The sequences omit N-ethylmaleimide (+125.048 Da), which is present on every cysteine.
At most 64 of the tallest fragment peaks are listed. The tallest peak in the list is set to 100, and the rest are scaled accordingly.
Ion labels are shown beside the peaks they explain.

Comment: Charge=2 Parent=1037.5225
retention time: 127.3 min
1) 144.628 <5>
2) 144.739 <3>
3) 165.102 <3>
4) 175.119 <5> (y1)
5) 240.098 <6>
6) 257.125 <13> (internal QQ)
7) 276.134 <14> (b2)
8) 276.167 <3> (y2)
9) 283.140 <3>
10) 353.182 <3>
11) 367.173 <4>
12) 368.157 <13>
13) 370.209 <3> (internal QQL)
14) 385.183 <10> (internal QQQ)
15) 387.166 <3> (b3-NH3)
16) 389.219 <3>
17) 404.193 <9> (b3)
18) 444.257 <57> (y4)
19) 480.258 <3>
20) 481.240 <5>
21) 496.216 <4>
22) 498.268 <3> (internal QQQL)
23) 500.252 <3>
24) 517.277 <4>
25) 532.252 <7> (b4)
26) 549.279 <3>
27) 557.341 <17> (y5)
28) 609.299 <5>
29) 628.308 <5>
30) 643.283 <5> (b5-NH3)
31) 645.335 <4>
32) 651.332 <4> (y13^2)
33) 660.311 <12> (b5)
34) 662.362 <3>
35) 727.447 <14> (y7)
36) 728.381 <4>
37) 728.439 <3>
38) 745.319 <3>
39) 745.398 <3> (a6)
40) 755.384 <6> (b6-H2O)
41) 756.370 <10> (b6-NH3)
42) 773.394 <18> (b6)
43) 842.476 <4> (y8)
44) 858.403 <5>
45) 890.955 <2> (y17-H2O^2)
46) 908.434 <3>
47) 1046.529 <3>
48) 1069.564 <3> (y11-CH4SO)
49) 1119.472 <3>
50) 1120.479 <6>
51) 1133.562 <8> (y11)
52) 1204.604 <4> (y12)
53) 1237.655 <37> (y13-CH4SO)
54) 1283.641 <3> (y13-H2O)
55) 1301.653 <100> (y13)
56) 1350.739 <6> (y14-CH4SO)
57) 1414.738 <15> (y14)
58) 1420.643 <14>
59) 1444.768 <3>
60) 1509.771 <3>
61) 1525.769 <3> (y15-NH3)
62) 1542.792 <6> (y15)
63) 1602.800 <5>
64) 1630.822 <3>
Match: FQQQQLPAGSM[Oxidation]DGILPATR, confident
Mass error: -0.4 ppm | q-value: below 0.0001 | Observed mass: 2073.030 Da | Order not shown by the fragments: F1-Q2, G9-M11, G13-I14, P16-A17

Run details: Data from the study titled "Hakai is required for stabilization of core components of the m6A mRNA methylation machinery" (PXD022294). Species of origin: Drosophila melanogaster. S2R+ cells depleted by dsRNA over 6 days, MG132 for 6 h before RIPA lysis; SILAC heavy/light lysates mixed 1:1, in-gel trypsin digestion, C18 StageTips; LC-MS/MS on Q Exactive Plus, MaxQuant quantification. Sample details: strain: S2R+; material: cells; genotype: control knockdown (lacZ dsRNA). Proteolytic enzyme: trypsin. The spectra come from Q Exactive Plus, and fragmentation was by HCD.